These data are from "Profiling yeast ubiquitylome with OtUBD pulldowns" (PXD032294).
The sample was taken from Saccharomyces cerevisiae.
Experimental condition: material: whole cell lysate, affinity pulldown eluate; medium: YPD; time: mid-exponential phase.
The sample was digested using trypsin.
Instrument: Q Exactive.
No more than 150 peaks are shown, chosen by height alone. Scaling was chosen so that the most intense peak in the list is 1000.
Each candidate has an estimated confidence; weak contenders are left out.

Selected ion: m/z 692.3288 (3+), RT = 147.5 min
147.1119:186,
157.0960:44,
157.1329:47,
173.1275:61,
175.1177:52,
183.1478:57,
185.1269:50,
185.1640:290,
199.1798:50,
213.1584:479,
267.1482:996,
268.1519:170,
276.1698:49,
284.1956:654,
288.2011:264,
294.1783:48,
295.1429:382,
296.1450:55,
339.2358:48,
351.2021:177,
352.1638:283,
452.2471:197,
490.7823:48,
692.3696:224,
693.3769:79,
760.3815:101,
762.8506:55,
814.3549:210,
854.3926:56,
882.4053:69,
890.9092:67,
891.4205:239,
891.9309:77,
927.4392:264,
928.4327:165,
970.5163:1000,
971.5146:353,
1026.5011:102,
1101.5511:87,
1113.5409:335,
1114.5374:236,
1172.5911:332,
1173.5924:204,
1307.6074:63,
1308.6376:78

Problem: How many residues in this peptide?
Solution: Residues: 19.

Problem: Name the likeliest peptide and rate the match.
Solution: FFGVTSEGHSVLC(mmts)NVTGFK, probability 99%

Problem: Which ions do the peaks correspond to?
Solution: [(147.1119, "y1"), (157.0960, "int. GV"), (267.1482, "a2"), (268.1519, "a2 isotope"), (276.1698, "y2-H2O"), (294.1783, "y2"), (295.1429, "b2"), (296.1450, "b2 isotope"), (351.2021, "y3"), (352.1638, "b3"), (452.2471, "y4"), (814.3549, "y7"), (882.4053, "b17-H2O++"), (890.9092, "y17++"), (927.4392, "y8"), (1026.5011, "y9"), (1113.5409, "y10"), (1114.5374, "y10 isotope"), (1307.6074, "y12")]
Further peaks fit a co-eluting peptide: VLAMPLLEDDLR [z=2] - y1 175.1177, b2 213.1584, b3 284.1956, y2 288.2011, y6 760.3815, y8 970.5163, y9 1101.5511, y10 1172.5911